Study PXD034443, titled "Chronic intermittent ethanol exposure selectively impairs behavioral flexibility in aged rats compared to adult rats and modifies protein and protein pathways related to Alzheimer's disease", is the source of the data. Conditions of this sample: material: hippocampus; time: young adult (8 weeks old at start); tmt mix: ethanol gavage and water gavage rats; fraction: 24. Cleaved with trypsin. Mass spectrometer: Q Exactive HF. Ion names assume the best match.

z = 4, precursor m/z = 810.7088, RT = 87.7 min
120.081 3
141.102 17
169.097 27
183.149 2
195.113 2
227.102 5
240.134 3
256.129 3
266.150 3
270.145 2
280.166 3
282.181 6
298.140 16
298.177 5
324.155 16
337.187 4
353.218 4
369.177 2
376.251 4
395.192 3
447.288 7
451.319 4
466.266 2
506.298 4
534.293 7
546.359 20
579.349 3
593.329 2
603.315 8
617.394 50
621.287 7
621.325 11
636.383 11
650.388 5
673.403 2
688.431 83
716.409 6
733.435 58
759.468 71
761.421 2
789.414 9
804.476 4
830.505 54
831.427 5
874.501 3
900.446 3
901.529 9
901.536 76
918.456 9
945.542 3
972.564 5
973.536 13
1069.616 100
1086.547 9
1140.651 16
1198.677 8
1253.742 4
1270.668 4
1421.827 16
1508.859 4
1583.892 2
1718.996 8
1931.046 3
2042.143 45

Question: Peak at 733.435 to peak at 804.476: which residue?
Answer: The gap equals 71.041 and corresponds to alanine (A), which has a residue mass of 71.037.

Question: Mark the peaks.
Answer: AP-CO internal at 141.102 | AP internal at 169.097 | PP internal at 195.113 | EP internal at 227.102 | AAP internal at 240.134 | SPA internal at 256.129 | PAP internal at 266.150 | PLS-H2O internal at 280.166 | PAL internal at 282.181 | PAE internal at 298.140 | PLS internal at 298.177 | EPP internal at 324.155 | APAP internal at 337.187 | PALA internal at 353.218 | APAE internal at 369.177 | b1 at 376.251 | PAEP internal at 395.192 | b2 at 447.288 | PLSPA internal at 466.266 | PPEPL internal at 534.293 | b3 at 546.359 | PLSPAL internal at 579.349 | b4 at 617.394 | PAEPPE internal at 621.287 | PPEPLS internal at 621.325 | y6 at 636.383 | b5 at 688.431 | y7-NH3 at 716.409 | y7 at 733.435 | b6 at 759.468 | y8 at 804.476 | b7 at 830.505 | y9 at 901.529 | b8 at 901.536 | y10 at 972.564 | y12 at 1140.651 | b11 at 1198.677 | y13 at 1253.742 | y15 at 1421.827 | y16 at 1508.859 | y18 at 1718.996 | y21 at 2042.143

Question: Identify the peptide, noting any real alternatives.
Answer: [TMTpro]-AAVAAAAAPAEPPEPLSPALAPAPAPPGPLPR (prob. 0.99)

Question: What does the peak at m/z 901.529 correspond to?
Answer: The peak at m/z 901.529 is assigned to y9, which represents the last 9 residues (PAPPGPLPR), charge 1+.

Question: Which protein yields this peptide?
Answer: SH3 and multiple ankyrin repeat domains 3 (Shank3, A0A0U1RRP5), residues 6 to 37.

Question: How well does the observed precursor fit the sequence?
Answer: Theory gives m/z 810.7082; the error is then +0.7 ppm.

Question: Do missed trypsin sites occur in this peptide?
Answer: It has none.